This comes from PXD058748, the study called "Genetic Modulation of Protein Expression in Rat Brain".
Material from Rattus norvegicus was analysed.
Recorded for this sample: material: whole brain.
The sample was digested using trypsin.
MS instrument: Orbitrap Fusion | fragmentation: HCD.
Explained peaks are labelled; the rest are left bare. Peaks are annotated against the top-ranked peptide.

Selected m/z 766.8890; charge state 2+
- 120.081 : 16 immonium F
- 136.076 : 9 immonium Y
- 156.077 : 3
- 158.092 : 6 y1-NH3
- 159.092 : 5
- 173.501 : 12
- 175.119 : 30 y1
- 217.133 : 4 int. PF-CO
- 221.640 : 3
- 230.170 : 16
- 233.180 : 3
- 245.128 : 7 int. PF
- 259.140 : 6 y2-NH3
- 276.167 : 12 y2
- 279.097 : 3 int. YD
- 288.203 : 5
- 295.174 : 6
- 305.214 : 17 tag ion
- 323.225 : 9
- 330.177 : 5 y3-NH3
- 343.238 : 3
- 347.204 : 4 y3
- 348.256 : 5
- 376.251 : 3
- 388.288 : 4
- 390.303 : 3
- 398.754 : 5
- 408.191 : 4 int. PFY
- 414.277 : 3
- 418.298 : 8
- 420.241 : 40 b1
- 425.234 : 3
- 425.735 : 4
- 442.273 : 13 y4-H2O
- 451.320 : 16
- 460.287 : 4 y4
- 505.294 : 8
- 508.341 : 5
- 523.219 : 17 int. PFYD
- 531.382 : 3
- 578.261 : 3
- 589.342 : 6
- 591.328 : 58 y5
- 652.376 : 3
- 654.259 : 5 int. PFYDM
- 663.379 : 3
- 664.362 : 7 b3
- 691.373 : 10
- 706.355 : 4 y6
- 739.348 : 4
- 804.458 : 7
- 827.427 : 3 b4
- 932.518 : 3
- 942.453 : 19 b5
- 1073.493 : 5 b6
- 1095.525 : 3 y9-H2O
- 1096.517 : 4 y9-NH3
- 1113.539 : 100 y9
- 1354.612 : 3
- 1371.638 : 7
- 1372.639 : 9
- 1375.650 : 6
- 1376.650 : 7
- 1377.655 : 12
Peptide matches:
1. [TMTpro]-DPFYDMLATR [almost certain]
Monoisotopic mass: 1531.7666 Da
Matched intensity: 65%
Bonds covered: 8 of 9
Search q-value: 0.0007
Measured neutral mass: 1531.763 Da